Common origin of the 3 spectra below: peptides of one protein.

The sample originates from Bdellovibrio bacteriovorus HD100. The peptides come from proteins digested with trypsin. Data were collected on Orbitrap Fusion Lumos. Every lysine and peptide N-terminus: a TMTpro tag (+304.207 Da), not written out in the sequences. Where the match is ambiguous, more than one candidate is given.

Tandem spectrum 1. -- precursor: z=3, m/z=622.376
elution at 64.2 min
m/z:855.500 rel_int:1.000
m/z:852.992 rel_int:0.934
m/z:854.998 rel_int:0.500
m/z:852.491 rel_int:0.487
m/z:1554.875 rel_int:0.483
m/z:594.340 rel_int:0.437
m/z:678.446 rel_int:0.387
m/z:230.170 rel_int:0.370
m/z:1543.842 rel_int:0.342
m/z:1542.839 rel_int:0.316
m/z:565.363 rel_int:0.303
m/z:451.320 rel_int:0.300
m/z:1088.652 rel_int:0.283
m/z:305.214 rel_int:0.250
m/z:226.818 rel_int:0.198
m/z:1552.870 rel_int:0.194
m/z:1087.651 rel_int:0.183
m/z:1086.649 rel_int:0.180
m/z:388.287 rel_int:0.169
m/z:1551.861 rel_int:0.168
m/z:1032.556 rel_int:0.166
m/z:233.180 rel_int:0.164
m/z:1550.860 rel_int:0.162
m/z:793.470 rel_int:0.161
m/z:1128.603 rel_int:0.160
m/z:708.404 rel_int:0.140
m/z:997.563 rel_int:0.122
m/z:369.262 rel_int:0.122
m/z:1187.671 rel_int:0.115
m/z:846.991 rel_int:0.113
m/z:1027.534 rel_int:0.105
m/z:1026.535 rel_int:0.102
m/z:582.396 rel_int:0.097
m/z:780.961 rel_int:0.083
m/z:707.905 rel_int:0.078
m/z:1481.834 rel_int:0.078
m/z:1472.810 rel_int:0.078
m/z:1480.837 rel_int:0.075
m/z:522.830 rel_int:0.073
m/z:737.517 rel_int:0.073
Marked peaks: intact tag at 305.214, b1^2 at 369.262, y1 at 451.320, y2 at 565.363, b5^2 at 594.340, y3 at 678.446, b7^2 at 707.905, b1 at 737.517, y4 at 793.470, y6 at 997.563, y7 at 1128.603, b5 at 1187.671
Putative peptide: KMGFDLNK
Match confidence: confident, 99%

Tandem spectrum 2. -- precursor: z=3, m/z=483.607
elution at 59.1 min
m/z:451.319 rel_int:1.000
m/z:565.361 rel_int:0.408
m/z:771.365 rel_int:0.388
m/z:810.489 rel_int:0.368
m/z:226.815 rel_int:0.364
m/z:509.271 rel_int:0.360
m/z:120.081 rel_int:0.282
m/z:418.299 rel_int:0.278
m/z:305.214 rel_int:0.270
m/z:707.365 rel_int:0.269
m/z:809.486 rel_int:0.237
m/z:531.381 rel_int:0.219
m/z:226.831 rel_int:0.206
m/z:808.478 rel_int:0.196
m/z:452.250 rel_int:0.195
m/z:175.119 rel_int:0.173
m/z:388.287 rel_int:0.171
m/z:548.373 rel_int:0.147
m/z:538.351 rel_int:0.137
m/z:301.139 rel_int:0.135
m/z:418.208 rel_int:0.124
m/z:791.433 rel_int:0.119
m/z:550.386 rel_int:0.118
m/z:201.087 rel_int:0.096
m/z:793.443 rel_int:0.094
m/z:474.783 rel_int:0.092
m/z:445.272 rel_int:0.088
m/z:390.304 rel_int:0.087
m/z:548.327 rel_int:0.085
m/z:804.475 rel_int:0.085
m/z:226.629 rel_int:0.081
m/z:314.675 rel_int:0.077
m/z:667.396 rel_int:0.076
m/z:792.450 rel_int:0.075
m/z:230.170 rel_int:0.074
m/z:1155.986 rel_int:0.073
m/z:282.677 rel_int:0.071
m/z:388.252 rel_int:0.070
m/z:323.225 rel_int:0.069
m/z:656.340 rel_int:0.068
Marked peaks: imm. F at 120.081, intact tag at 305.214, b2-CH4SO at 445.272, y1 at 451.319, b1 at 452.250, b2 at 509.271, y2 at 565.361, b3 at 656.340, b4-CH4SO at 707.365, b4 at 771.365
Putative peptide: M(+15.99)GFDLNK
Match confidence: confident, 99%

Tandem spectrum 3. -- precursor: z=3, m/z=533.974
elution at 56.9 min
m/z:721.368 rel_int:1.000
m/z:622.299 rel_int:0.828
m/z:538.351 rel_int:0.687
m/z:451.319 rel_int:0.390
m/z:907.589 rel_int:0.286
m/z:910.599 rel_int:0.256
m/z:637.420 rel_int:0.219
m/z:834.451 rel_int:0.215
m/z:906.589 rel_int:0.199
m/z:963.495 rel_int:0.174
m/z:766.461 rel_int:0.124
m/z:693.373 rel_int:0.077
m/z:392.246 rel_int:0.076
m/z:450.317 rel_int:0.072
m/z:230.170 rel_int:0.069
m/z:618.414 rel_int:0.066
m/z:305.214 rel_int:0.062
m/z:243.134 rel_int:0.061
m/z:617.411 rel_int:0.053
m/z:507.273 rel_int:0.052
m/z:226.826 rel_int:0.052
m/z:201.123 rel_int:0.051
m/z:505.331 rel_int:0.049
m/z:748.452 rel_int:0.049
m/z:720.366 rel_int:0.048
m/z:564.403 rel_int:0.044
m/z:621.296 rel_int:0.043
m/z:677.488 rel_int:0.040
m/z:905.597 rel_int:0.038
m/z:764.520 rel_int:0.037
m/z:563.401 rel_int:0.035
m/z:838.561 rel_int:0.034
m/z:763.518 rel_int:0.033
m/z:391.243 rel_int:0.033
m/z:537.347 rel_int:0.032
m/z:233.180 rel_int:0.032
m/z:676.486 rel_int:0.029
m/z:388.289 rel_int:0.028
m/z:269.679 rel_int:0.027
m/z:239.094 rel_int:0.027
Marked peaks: internal IE at 243.134, y2^2 at 269.679, intact tag at 305.214, b1 at 392.246, y1 at 451.319, b2 at 507.273, y2 at 538.351, b3 at 622.299, y3 at 637.420, a4 at 693.373, b4 at 721.368, y4-H2O at 748.452, y4 at 766.461, b5 at 834.451, b6 at 963.495
Putative peptide: SDDVIEVSK
Match confidence: confident, 99%

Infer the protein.
Restriction endonuclease type I HsdR N-terminal domain-containing protein (Bd2673, Q6MJU5).

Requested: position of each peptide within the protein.
KMGFDLNK (90-97), MGFDLNK (91-97), SDDVIEVSK (150-158).

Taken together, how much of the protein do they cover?
The coverage comes to 17 of 305 residues, or 6%.